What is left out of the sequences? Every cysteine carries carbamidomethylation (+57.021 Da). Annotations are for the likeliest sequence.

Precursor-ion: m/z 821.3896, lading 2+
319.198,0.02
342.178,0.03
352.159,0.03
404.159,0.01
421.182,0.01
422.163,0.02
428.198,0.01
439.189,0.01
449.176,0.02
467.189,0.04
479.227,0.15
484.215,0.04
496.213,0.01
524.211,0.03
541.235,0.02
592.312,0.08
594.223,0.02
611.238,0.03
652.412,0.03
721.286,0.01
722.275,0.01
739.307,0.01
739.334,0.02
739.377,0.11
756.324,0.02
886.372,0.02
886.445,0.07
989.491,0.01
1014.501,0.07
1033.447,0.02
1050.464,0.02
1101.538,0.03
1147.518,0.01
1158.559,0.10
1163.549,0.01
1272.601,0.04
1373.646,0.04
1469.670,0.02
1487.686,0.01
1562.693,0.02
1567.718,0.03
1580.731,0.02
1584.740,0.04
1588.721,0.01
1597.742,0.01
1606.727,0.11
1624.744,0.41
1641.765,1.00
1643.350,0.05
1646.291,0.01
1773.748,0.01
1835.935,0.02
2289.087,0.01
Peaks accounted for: 319.20 y3, 352.16 b4-H2O, 467.19 b5-NH3, 479.23 y4, 484.22 b5, 524.21 b6-NH3, 541.24 b6, 592.31 y5, 611.24 b7-NH3, 739.38 y6, 756.32 b8, 886.37 b9-NH3, 886.45 y7, 1014.50 y8, 1050.46 b10, 1101.54 y9, 1158.56 y10, 1163.55 b11, 1272.60 y11, 1373.65 y12, 1469.67 y13-H2O, 1487.69 y13, 1567.72 y14-NH3, 1584.74 y14, 1641.77 p
Candidate: GPNTNGSQFFICTAK
Reliability: 99%
Mods: only the fixed ones | Calculated mass: 1640.7617 Da | Intensity explained: 68% | Bonds covered: 12 of 14 | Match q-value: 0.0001 | Observed mass: 1640.765 Da | Order not fixed by the main ion series: T13-K15

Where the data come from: The origin of the sample is Mus musculus. Sample details: treatment: proximity-dependent biotinylation of Lima1 interactors; extract: anti-biotin antibody enrichment of biotinylated peptides. Cleaved with trypsin. Mass spectrometer used: timsTOF Pro. Fragment peaks have been charge-reduced to 1+ wherever their charge could be determined.